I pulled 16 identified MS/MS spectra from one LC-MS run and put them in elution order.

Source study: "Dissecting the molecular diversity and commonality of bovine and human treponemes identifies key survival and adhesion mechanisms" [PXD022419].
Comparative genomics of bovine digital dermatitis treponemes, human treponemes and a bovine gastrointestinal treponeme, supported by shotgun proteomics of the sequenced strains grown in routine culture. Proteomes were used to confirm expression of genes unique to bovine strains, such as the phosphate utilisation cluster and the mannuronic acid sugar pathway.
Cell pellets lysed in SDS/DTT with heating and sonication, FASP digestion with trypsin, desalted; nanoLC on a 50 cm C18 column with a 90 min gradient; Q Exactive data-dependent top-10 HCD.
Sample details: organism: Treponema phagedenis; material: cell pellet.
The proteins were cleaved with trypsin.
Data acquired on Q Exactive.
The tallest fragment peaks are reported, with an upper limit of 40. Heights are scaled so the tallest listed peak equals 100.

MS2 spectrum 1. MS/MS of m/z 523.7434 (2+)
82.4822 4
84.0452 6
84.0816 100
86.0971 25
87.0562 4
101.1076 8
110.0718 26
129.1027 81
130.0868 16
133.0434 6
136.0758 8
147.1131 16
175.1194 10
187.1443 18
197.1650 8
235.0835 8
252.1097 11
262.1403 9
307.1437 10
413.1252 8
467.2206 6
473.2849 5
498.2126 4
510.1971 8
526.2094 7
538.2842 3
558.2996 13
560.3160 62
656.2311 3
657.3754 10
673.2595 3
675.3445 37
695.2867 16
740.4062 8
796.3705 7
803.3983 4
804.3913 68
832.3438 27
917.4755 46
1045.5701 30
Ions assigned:
mz,ion
147.11,y1
307.14,y2
695.29,y5
832.34,y6
129.10,y1-18
130.09,y1-17
187.14,a2
413.13,internal HC(cam)D
526.21,internal LHC(cam)D
84.08,immonium K-17
86.10,immonium L/I
101.11,immonium K
110.07,immonium H
133.04,immonium C(cam)
Call: TLHC(cam)DIC(cam)K
ID confidence: firm, 98%

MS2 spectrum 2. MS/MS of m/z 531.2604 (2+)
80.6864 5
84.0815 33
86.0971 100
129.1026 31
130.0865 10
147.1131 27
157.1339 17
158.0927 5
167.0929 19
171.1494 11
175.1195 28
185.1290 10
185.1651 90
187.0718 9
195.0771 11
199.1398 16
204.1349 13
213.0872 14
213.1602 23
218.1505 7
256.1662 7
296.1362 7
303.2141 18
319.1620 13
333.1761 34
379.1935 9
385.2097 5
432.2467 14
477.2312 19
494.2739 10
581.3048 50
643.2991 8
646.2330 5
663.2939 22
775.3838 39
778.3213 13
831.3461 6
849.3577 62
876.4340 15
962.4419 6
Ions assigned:
mz,ion
147.11,y1
204.13,y2
319.16,y3
477.23,y5
663.29,y7
778.32,y8
849.36,y9
962.44,y10
213.16,b2
129.10,y1-18
130.09,y1-17
831.35,y9-18
185.17,a2
157.13,internal IA-28
185.13,internal IA
187.07,internal AD
84.08,immonium K-17
86.10,immonium L/I
Call: VIADADSADGK
ID confidence: firm, 99%

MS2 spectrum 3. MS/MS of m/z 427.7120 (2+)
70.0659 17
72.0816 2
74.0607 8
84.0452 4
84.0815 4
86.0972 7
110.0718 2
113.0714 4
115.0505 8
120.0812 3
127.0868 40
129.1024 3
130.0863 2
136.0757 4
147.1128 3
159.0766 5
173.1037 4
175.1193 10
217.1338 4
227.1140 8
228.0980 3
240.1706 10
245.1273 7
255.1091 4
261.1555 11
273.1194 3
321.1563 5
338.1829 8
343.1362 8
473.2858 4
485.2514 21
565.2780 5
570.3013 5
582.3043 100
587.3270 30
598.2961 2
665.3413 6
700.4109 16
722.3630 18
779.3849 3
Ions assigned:
mz,ion
175.12,y1
338.18,y2
485.25,y3
582.30,y4
115.05,b2
273.12,b4
321.16,y2-17
565.28,y4-17
665.34,y5-18
722.36,y6-18
779.38,y7-18
255.11,b4-18
159.08,internal GT
217.13,internal PF-28
245.13,internal PF
70.07,immonium P
74.06,immonium T
120.08,immonium F
136.08,immonium Y
Call: GGGTPFYR
ID confidence: firm, 99%

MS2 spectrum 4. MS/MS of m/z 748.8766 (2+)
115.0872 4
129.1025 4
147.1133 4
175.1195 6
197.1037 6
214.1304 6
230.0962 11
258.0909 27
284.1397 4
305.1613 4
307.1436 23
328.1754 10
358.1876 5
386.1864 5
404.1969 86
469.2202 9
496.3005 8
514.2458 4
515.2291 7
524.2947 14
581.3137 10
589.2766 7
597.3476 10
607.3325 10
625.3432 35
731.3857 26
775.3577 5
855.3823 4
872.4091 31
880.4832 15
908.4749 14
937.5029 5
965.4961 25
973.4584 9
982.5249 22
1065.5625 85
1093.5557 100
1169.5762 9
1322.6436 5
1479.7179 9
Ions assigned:
mz,ion
147.11,y1
307.14,y2
404.20,y3
589.28,y5
775.36,y6
872.41,y7
973.46,y8
1169.58,y10
214.13,b2
328.18,b3
524.29,b5
625.34,b6
908.47,b8
965.50,b9
1093.56,b10
129.10,y1-18
386.19,y3-18
514.25,y4-18
515.23,y4-17
855.38,y7-17
197.10,b2-17
607.33,b6-18
496.30,a5
597.35,a6
880.48,a8
937.50,a9
1065.56,a10
230.10,internal PC(cam)-28
258.09,internal PC(cam)
284.14,internal PW
469.22,internal PWGQ
581.31,internal PVTPW
Call: GRNPVTPWGQPC(cam)K
ID confidence: firm, 99%

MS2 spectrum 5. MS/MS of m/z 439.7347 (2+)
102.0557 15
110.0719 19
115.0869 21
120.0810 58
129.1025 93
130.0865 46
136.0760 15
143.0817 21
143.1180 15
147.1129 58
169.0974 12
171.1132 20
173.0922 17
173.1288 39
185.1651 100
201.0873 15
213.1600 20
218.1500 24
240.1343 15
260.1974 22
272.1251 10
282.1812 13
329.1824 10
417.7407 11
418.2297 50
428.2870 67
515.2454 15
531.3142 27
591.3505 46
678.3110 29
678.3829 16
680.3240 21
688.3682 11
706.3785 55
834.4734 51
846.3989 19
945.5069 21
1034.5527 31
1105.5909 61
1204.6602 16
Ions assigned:
mz,ion
147.11,y1
218.15,y2
418.23,y4
531.31,y5
678.38,y6
201.09,b2
129.10,y1-18
130.09,y1-17
329.18,y3-18
102.06,a1
173.09,a2
272.13,internal AEA
120.08,immonium F
Call: EAFIAEAK
ID confidence: firm, 99%

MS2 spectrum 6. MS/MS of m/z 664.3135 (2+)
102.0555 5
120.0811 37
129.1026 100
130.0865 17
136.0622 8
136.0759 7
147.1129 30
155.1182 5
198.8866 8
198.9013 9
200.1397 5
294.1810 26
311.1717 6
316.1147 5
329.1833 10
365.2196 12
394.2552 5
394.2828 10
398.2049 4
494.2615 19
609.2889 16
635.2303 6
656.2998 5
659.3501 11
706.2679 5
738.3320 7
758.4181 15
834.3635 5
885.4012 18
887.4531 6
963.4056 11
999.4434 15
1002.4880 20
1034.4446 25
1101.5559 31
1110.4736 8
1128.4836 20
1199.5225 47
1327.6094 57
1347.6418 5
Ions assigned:
mz,ion
147.11,y1
294.18,y2
365.22,y3
494.26,y4
609.29,y5
738.33,y6
885.40,y7
999.44,y8
1128.48,y9
1199.52,y10
200.14,b2
329.18,b3
834.36,b7
963.41,b8
1034.44,b9
129.10,y1-18
130.09,y1-17
1110.47,y9-18
311.17,b3-18
316.11,internal DEA
102.06,immonium E
120.08,immonium F
Call: KAENFEDEAFK
ID confidence: firm, 99%
Further peaks fit a co-eluting peptide: VKVDEVGGEALGR, 2+, precursor 664.86. Ions: y7 659.35, y8 758.42, y10 1002.49, y11 1101.56

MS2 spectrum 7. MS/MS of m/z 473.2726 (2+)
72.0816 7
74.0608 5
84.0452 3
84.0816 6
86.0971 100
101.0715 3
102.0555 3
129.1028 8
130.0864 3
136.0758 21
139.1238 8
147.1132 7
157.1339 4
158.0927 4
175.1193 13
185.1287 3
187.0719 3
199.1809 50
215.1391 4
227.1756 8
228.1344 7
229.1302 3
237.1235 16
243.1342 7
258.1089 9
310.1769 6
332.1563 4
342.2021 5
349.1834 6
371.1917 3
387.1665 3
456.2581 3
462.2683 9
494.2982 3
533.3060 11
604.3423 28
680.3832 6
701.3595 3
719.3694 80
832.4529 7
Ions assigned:
mz,ion
175.12,y1
349.18,y3
462.27,y4
533.31,y5
604.34,y6
719.37,y7
832.45,y8
227.18,b2
342.20,b3
158.09,y1-17
332.16,y3-17
701.36,y7-18
199.18,a2
157.13,internal AI-28
185.13,internal AI
187.07,internal DA
258.11,internal DAA
371.19,internal IDAA
86.10,immonium L/I
Call: LIDAAISSR
ID confidence: firm, 99%

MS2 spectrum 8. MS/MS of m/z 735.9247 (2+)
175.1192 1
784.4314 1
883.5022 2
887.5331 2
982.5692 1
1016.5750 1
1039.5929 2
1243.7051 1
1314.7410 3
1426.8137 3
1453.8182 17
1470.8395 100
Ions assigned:
mz,ion
175.12,y1
887.53,y9
1016.58,y10
1243.71,y12
1314.74,y13
784.43,b7
883.50,b8
982.57,b9
1039.59,b10
1470.84,parent
Call: RANIETVVVGVGTR
ID confidence: good, 90%

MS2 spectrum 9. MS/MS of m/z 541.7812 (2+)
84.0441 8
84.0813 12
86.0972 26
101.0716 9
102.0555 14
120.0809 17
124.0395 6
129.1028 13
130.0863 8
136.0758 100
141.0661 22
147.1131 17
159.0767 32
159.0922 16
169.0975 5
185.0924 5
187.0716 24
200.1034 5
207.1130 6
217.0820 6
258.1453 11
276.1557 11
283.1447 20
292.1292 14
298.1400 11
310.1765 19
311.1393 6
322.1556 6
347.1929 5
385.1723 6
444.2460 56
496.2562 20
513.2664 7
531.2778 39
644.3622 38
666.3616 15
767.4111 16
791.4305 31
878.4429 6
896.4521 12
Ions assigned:
mz,ion
147.11,y1
276.16,y2
347.19,y3
444.25,y4
531.28,y5
644.36,y6
791.43,y7
513.27,y9^2
292.13,b3
129.10,y1-18
130.09,y1-17
258.15,y2-18
101.07,a2
169.10,internal PA
185.09,internal SP
283.14,internal YF-28
298.14,internal PAE
311.14,internal YF
385.17,internal SPAE
84.04,immonium E-18
84.08,immonium K-17
86.10,immonium L/I
102.06,immonium E
120.08,immonium F
136.08,immonium Y
Call: GAYFLSPAEK
ID confidence: firm, 99%

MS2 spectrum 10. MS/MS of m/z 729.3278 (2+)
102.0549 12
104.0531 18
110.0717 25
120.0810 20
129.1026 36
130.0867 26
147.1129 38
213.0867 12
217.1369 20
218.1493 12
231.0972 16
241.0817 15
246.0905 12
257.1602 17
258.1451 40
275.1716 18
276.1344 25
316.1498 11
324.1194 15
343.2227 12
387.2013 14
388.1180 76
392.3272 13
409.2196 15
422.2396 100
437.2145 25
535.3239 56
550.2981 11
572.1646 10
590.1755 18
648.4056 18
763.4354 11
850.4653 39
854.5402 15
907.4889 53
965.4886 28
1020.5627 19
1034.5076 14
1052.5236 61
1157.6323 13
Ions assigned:
mz,ion
147.11,y1
275.17,y2
422.24,y3
535.32,y4
648.41,y5
763.44,y6
850.47,y7
965.49,y8
1052.52,y9
129.10,y1-18
130.09,y1-17
257.16,y2-18
258.15,y2-17
1034.51,y9-18
241.08,b2-18
388.12,b3-18
590.18,b5-18
102.05,a1
231.10,a2
276.13,internal FQ
316.15,internal SDI
104.05,immonium M
120.08,immonium F
Call: EEM(ox)SDSDIIFQK
ID confidence: firm, 99%
Further peaks fit a co-eluting peptide: VAEHLGFTAEALAK, 2+, precursor 728.89. Ions: y2 218.15, b4 437.21, b5 550.30, y9 907.49, y11 1157.63

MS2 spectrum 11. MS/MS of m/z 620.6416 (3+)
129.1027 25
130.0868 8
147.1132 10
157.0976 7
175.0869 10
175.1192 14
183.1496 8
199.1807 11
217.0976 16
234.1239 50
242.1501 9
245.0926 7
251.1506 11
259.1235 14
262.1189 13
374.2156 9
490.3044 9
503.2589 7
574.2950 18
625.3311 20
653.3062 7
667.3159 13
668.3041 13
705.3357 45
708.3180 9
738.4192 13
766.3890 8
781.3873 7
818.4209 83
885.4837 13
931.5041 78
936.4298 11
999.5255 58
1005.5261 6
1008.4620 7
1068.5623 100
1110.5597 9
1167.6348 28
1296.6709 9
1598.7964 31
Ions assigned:
mz,ion
175.12,y1
374.22,y3
503.26,y4
574.30,y5
705.34,y6
818.42,y7
931.50,y8
1068.56,y9
1167.63,y10
1296.67,y11
1598.80,y15
262.12,b2
245.09,b2-17
234.12,a2
251.15,internal HL
Call: NFGSSAEVHLLMAEAQR
ID confidence: firm, 99%

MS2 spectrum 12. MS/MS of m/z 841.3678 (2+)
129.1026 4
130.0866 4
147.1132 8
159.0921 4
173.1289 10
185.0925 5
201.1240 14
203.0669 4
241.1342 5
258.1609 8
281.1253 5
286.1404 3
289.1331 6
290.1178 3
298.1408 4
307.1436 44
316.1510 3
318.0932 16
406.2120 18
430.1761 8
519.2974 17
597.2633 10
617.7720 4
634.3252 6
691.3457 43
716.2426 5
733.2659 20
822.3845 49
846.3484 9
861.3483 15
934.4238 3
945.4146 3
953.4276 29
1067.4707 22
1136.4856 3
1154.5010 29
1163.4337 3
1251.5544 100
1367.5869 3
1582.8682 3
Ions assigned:
mz,ion
147.11,y1
307.14,y2
406.21,y3
519.30,y4
634.33,y5
691.35,y6
822.38,y7
953.43,y8
1067.47,y9
1154.50,y10
1251.55,y11
201.12,b2
316.15,b3
1163.43,b11
129.10,y1-18
130.09,y1-17
289.13,y2-18
290.12,y2-17
1136.49,y10-18
617.77,y11-17^2
298.14,b3-18
173.13,a2
185.09,internal PS
203.07,internal SD
286.14,internal GDI
318.09,internal SDD
430.18,internal PSNM
Call: ISDDPSNMMGDIVC(cam)K
ID confidence: firm, 99%

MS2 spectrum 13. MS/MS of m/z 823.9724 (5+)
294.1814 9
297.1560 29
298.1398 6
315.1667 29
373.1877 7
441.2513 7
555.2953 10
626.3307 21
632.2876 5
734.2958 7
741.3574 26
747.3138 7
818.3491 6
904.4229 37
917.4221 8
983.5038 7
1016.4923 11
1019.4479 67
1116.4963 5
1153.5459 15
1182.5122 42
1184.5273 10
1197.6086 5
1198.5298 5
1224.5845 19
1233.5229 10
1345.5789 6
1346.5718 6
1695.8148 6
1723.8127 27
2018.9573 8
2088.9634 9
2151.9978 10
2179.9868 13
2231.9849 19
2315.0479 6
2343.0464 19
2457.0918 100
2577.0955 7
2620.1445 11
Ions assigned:
mz,ion
294.18,y2
441.25,y3
555.30,y4
626.33,y5
741.36,y6
904.42,y7
1019.45,y8
1182.51,y9
1345.58,y10
315.17,b3
297.16,b3-18
298.14,b3-17
373.19,internal PQF
632.29,internal PQFC(cam)V
734.30,internal PAQC(cam)YN
747.31,internal PQFC(cam)VD
1346.57,y10 M+1
Call: NSIPQFC(cam)VDAVVHAPHGAHPAQC(cam)YNYYDYDANFFK
ID confidence: good, 90%

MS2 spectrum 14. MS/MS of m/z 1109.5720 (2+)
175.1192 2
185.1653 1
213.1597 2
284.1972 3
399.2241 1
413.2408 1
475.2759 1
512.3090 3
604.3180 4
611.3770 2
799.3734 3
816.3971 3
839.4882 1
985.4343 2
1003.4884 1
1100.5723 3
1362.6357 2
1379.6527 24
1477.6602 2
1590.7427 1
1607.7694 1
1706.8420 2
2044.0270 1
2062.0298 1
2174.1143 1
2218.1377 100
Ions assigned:
mz,ion
175.12,y1
475.28,y4
604.32,y5
816.40,y7
1379.65,y12
1607.77,y14
1706.84,y15
1003.49,y18^2
213.16,b2
284.20,b3
512.31,b5
611.38,b6
839.49,b8
2044.03,b19
799.37,y7-17
985.43,y9-17
1362.64,y12-17
1477.66,y13-17
1590.74,y14-17
185.17,a2
1100.57,parent-18^2
2218.14,parent
399.22,internal AVEV
413.24,internal IAVE
Call: VIAVEVLDYTLGEPDESGRR
ID confidence: good, 90%

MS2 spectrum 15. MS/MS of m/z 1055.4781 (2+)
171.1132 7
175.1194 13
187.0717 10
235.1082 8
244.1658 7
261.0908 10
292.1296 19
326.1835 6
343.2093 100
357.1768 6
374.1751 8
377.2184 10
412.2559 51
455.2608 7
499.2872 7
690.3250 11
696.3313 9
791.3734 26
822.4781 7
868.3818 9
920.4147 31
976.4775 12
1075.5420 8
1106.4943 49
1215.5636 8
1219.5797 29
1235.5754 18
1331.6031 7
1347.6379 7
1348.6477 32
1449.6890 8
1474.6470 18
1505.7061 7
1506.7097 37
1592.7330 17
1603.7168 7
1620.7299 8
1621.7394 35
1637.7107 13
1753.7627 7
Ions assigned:
mz,ion
175.12,y1
696.33,y6
868.38,y8
1215.56,y11
1474.65,y14
1637.71,y15
261.09,b2
374.18,b3
Call: MELVYGSDFSIGDYAEGTR
ID confidence: good, 90%
Further peaks fit a co-eluting peptide: GLGEMDGTQLWETTMDPAR, 2+, precursor 1054.48. Ions: b2 171.11, y3 343.21, b4 357.18, y6 690.33, y7 791.37, y8 920.41, y9 1106.49, y10 1219.58, y11 1347.64, y13 1505.71, y14 1620.73

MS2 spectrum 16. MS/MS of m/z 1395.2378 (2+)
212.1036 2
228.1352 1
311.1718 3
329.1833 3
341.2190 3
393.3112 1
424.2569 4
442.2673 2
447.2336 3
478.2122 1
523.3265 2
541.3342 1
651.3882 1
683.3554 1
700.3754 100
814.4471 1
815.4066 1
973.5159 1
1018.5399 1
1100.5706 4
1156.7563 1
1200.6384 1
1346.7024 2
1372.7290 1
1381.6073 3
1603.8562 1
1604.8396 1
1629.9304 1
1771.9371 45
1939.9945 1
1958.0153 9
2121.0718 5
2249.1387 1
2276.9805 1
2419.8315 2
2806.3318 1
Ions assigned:
mz,ion
447.23,y4
700.38,y7
815.41,y8
1100.57,y11
1346.70,y13
1603.86,y16
1771.94,y18
1958.02,y19
2121.07,y20
2249.14,y21
341.22,b3
442.27,b4
541.33,b5
1018.54,b8
683.36,y7-17
1939.99,y19-18
424.26,b4-18
523.33,b5-18
651.39,b6-18
814.45,b7-18
228.14,internal VQ
311.17,internal PGVG
329.18,internal VQT
478.21,internal QYW
Call: LVQTVQYWPAGTVFVSVVDPGVGTNR
ID confidence: good, 90%